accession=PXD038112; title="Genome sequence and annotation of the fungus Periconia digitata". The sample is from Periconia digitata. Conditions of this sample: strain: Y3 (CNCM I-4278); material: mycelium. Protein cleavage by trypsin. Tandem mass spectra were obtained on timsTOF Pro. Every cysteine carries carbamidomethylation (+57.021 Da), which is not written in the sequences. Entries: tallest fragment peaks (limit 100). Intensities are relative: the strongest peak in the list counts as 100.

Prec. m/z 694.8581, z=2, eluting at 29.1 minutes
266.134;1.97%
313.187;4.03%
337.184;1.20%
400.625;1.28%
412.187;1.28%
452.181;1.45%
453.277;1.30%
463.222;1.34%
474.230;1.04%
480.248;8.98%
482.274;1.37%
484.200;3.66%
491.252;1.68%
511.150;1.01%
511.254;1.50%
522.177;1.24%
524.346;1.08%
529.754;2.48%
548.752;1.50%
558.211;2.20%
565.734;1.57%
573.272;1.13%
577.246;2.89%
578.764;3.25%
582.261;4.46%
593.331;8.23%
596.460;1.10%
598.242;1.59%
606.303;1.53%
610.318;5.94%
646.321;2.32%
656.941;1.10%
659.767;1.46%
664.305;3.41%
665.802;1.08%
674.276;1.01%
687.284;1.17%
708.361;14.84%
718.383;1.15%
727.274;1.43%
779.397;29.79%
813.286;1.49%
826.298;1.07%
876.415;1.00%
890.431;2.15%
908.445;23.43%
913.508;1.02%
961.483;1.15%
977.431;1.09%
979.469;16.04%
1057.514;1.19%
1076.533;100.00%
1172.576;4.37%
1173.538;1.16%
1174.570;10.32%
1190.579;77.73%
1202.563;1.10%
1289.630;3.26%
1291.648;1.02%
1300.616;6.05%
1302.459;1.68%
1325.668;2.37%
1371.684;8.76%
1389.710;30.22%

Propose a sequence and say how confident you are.
VVNPAEADIFTGR (prob. 0.99)

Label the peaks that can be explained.
  1076.533 y10
  1190.579 y11
  779.397 y7
  908.445 y8
  979.469 y9
  708.361 y6
  480.248 y4
  593.331 y5
  610.318 b6
  1172.576 y11-H2O
  313.187 b3
  484.200 int(PAEAD)
  1289.630 y12
  529.754 y10-H2O++
  890.431 y8-H2O
  463.222 y4-NH3
  1173.538 y11-NH3
  961.483 y9-H2O

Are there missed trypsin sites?
Missed cleavages: none.

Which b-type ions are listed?
b3 and b6.

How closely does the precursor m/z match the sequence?
m/z calculated: 694.8621. Resulting error: -5.7 ppm.